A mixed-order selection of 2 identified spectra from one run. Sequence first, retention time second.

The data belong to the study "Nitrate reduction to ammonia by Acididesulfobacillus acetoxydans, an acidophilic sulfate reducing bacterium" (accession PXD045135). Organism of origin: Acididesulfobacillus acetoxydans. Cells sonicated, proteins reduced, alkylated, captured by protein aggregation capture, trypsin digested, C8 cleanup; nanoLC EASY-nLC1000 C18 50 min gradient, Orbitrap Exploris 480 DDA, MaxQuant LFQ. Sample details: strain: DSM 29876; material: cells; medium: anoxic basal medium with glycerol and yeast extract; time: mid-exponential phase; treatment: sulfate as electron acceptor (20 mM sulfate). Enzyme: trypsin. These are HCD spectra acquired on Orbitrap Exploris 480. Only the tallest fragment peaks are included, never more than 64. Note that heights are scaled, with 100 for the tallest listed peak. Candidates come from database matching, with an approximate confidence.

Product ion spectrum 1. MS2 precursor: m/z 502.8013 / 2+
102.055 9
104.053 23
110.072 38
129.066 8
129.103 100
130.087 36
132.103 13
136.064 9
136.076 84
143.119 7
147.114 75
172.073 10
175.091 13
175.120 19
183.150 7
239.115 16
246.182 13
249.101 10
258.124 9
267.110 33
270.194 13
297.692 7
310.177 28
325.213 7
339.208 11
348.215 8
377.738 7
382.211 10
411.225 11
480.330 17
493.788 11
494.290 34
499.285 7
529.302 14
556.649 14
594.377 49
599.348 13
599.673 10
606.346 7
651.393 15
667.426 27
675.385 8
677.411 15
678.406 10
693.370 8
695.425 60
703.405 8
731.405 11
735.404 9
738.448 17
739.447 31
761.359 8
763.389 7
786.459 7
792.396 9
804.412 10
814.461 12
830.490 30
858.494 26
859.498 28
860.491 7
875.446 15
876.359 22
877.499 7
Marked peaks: 147.11 is y1 +K | 310.18 is y2 +Y | 411.23 is y3 +T | 735.40 is y6 +PLN | 270.19 is b2 +RL | 480.33 is b4 +PL | 594.38 is b5 +N | 297.69 is b5++ | 695.43 is b6 +T | 348.22 is b6++ | 858.49 is b7 +Y | 129.10 is y1-H2O | 130.09 is y1-NH3 | 830.49 is y7-H2O | 677.41 is b6-H2O | 678.41 is b6-NH3 | 339.21 is b6-H2O++ | 667.43 is a6 | 493.79 is p-H2O++ | 494.29 is p-NH3++ | 136.08 is imm(Y) | 859.50 is b7 M+1
First choice: RLPLNTYK
Conf.: 0.98
Competing matches: none in contention
Elution time: 11.4 minutes

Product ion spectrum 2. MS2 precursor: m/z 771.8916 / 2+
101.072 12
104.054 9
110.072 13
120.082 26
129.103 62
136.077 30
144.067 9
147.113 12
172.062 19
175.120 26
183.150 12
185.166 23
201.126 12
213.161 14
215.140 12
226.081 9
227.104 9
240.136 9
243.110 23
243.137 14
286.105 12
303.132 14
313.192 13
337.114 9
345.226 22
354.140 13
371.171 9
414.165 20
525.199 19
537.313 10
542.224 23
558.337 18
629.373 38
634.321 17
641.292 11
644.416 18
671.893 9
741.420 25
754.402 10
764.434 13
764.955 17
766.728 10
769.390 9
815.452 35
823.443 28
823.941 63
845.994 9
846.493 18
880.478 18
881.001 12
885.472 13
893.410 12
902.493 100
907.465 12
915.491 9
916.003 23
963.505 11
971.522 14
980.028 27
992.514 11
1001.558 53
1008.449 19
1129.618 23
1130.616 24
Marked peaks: 175.12 is y1 +R | 345.23 is y3 +GL | 558.34 is y5 +NV | 629.37 is y6 +A | 815.45 is y7 +W | 902.49 is y8 +S | 1001.56 is y9 +V | 1129.62 is y10 +Q | 172.06 is b1 +(ac)-E | 286.11 is b2 +N | 414.17 is b3 +Q | 542.22 is b4 +Q | 641.29 is b5 +V | 885.47 is y8-NH3 | 525.20 is b4-NH3 | 144.07 is a1 | 371.17 is int(NQQ) | 101.07 is imm(Q) | 1130.62 is y10 M+1
First choice: (ac)-ENQQVSWANVGLR
Conf.: 0.99
Competing matches: none in contention
Elution time: 32.2 minutes